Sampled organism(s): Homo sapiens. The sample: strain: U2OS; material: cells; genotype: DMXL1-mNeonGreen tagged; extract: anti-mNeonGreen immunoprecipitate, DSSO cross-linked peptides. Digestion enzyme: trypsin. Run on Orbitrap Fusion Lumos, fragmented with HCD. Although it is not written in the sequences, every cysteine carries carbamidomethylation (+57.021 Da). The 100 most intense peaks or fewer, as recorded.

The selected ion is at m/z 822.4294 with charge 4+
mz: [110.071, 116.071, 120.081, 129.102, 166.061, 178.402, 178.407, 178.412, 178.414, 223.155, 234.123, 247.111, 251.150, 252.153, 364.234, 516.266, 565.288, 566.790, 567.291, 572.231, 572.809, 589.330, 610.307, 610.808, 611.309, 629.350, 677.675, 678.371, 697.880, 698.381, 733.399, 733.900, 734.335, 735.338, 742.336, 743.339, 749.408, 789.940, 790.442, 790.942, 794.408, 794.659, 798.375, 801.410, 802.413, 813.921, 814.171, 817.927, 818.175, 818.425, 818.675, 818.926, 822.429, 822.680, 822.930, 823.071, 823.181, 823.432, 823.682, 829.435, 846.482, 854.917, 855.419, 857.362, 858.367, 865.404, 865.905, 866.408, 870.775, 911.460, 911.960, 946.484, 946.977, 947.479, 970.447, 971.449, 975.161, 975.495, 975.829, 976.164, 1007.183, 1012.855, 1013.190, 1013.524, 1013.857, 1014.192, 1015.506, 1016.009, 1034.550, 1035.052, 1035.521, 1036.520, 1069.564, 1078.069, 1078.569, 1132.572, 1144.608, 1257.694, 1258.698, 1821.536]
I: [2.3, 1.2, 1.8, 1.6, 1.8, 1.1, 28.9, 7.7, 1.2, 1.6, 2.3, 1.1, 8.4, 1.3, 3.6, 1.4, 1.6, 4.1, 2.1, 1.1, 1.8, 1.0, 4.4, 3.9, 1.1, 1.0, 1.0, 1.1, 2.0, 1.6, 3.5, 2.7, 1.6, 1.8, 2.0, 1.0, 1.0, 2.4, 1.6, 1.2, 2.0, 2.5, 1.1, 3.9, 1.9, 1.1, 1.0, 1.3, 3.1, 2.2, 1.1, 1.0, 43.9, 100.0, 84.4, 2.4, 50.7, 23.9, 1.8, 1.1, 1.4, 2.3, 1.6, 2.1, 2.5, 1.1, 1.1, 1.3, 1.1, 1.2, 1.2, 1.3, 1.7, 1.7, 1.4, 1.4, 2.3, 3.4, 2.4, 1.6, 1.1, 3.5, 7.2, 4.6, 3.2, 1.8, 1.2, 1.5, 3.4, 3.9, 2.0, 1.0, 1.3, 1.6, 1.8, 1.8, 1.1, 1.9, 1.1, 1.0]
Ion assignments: 110.071 [immonium H], 120.081 [immonium F], 129.102 [y1-H2O], 223.155 [a2], 251.150 [b2], 252.153 [b2 isotope], 364.234 [b3], 516.266 [b9++], 566.790 [y10++], 567.291 [y10++ isotope], 572.809 [b10++], 589.330 [y5], 610.307 [y11++], 610.808 [y11++ isotope], 611.309 [y11++ 2nd isotope], 629.350 [b11++], 697.880 [b12++], 698.381 [b12++ isotope], 733.399 [b13++], 733.900 [b13++ isotope], 789.940 [b14++], 790.442 [b14++ isotope], 790.942 [b14++ 2nd isotope], 798.375 [y14++], 801.410 [y7], 802.413 [y7 isotope], 817.927 [p-H2O++++], 818.175 [p-NH3++++], 818.425 [p-NH3++++ isotope], 818.675 [p-NH3++++ 2nd isotope], 818.926 [p-NH3++++ 3rd isotope], 822.429 [p++++], 822.680 [p++++ isotope], 822.930 [p++++ 2nd isotope], 823.181 [p++++ 3rd isotope], 829.435 [b22+++], 846.482 [b15++], 854.917 [y15++], 855.419 [y15++ isotope], 911.460 [y16++], 911.960 [y16++ isotope], 946.977 [y17++], 947.479 [y17++ isotope], 975.161 [y26+++], 975.495 [y26+++ isotope], 975.829 [y26+++ 2nd isotope], 976.164 [y26+++ 3rd isotope], 1012.855 [y27+++], 1013.190 [y27+++ isotope], 1013.524 [y27+++ 2nd isotope], 1013.857 [y27+++ 3rd isotope], 1015.506 [y18++], 1016.009 [y18++ isotope], 1034.550 [b18++], 1035.052 [b18++ isotope], 1035.521 [y9], 1036.520 [y9 isotope], 1078.069 [b19++], 1078.569 [b19++ isotope], 1132.572 [y10], 1144.608 [b10], 1257.694 [b11], 1258.698 [b11 isotope]
Interpretation: LHLSNLTHDILHAIINFDSPPHPDIQSNK
Assignment confidence: almost certain
PTMs: none
Calculated mass: 3285.6895 Da
Precursor error: -0.3 ppm
Share of listed intensity explained: 79%
Bond coverage: 14 of 28
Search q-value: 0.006
Source protein: DmX-like protein 1 (DMXL1, Q9Y485)
Species: Homo sapiens
Measured neutral mass: 3285.688 Da
Cleavage: one end was not made by the enzyme
Order taken from the database: L1-H2, S4-D9, N16-D18, P21-H22, P23-D24, I25-K29